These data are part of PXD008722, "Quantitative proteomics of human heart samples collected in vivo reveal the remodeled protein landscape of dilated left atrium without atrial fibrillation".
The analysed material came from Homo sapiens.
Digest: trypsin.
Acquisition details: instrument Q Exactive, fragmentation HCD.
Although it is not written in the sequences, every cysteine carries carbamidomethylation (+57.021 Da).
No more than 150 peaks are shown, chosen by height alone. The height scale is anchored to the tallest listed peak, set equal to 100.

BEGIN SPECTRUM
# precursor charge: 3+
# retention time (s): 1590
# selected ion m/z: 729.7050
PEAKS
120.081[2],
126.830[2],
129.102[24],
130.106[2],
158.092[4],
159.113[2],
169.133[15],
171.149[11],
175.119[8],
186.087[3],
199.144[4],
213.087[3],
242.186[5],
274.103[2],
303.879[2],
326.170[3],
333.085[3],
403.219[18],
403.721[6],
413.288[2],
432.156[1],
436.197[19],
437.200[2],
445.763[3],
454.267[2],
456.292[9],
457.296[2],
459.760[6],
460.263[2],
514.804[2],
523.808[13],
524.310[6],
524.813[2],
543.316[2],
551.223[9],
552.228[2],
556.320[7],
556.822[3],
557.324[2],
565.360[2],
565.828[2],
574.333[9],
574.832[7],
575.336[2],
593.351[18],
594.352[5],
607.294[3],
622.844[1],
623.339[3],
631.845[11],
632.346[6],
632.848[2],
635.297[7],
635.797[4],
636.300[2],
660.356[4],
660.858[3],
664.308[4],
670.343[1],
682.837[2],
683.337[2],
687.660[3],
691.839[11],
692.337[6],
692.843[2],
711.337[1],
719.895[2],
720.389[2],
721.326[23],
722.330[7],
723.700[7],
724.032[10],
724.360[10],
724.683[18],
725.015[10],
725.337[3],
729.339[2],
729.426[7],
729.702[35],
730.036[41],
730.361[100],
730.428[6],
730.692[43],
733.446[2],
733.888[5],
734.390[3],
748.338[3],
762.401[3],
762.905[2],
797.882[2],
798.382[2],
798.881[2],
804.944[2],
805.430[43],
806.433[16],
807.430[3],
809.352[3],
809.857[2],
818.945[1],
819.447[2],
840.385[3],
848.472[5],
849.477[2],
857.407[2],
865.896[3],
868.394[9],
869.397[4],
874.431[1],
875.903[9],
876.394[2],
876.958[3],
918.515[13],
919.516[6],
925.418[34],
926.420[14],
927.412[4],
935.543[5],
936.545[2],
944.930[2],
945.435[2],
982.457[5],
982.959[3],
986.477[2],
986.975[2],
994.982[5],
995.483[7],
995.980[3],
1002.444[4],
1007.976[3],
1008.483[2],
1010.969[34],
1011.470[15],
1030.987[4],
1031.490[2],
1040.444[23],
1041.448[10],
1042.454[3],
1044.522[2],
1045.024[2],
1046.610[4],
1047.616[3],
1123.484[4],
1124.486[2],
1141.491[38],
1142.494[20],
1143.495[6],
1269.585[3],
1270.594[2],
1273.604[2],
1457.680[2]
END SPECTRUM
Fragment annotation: y1 +R (175.119); y3 +TC (436.197); y4 +D (551.223); y5 +I (664.308); y6 +G (721.326); y7 +F (868.394); y8 +G (925.418); y9 +D (1040.444); y10 +T (1141.491); y11 +K (1269.585); y11^2 (635.297); y12^2 +L (691.839); y14^2 +PD (797.882); y17^2 +TRH (994.982); y18^2 +V (1044.522); b2 +VV (199.144); b4 +TR (456.292); b5 +H (593.351); b7 +PD (805.430); b7^2 (403.219); b8 +L (918.515); b8^2 (459.760); b9 +K (1046.610); b9^2 (523.808); b10^2 +T (574.333); b11^2 +D (631.845); b12^2 +G (660.356); b13^2 +F (733.888); b14^2 +G (762.401); b15^2 +I (818.945); y1-NH3 (158.092); y10-H2O (1123.484); y12-H2O^2 (682.837); y15-H2O^2 (857.407); y17-NH3^2 (986.477); b9-H2O^2 (514.804); b11-H2O^2 (622.844); a2 (171.149); a5 (565.360); parent-H2O^3 (723.700); parent-NH3^3 (724.032); parent^3 (729.702); PD internal (213.087); LK internal (242.186); TDG internal (274.103); PDL internal (326.170); PDLK internal (454.267); PDLKTD internal (670.343); imm. F (120.081); b7^2 iso1 (403.721); y3 iso1 (437.200); b4 iso1 (457.296); b8^2 iso1 (460.263); b9^2 iso1 (524.310); b9^2 iso2 (524.813); y4 iso1 (552.228); b10^2 iso1 (574.832); b10^2 iso2 (575.336); b5 iso1 (594.352); b11^2 iso1 (632.346); b11^2 iso2 (632.848); y11^2 iso1 (635.797); y11^2 iso2 (636.300); b12^2 iso1 (660.858); y12-H2O^2 iso1 (683.337); y12^2 iso1 (692.337); y12^2 iso2 (692.843); y6 iso1 (722.330); parent^3 iso1 (730.036); b13^2 iso1 (734.390); b14^2 iso1 (762.905); y14^2 iso1 (798.382); y14^2 iso2 (798.881); b7 iso1 (806.433); b7 iso2 (807.430); b15^2 iso1 (819.447); y7 iso1 (869.397); b8 iso1 (919.516); y8 iso1 (926.420); y17-NH3^2 iso1 (986.975); y17^2 iso1 (995.483); y17^2 iso2 (995.980); y9 iso1 (1041.448); y9 iso2 (1042.454); y18^2 iso1 (1045.024); b9 iso1 (1047.616); y10-H2O iso1 (1124.486); y10 iso1 (1142.494); y10 iso2 (1143.495); y11 iso1 (1270.594)
Rank 1: VVTRHPDLKTDGFGIDTCR
Confidence: 99%
Other possibilities: none
Calculated mass: 2186.0902 Da; Mass error: +1.3 ppm; Explained intensity: 62%; Bonds covered: 15 of 18; Species: Homo sapiens; Stretches of unproven order: T3-R4, P6-D7, T17-C18